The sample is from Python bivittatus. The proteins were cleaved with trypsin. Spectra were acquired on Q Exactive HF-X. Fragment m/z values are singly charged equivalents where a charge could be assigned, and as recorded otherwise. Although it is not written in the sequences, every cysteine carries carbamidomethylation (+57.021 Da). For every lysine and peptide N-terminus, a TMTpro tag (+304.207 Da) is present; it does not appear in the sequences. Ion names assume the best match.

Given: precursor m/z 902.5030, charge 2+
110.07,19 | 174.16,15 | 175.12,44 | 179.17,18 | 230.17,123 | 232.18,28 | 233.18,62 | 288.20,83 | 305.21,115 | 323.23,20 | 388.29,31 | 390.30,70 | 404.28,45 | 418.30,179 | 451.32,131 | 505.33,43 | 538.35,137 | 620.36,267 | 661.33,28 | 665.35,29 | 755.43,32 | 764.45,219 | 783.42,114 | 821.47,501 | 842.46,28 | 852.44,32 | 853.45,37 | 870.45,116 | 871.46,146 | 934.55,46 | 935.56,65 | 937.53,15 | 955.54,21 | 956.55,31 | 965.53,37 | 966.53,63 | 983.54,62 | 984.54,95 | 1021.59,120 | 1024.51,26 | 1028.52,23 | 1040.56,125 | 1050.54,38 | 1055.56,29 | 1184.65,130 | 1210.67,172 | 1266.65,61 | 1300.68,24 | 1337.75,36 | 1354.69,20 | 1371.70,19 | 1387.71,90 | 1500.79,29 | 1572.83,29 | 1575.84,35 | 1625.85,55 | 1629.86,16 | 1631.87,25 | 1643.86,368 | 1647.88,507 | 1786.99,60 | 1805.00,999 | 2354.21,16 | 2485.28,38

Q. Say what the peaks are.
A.
* 451.32 = y1
* 538.35 = y2
* 764.45 = y4
* 821.47 = y5
* 934.55 = y6
* 1021.59 = y7
* 1184.65 = y8
* 418.30 = b1
* 505.33 = b2
* 620.36 = b3
* 783.42 = b4
* 870.45 = b5
* 983.54 = b6
* 1040.56 = b7
* 1266.65 = b9
* 852.44 = b5-H2O
* 965.53 = b6-H2O
* 390.30 = a1
* 755.43 = a4
* 842.46 = a5
* 955.54 = a6
* 305.21 = tag ion

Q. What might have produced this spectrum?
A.
* LSDYSIGPESK 99%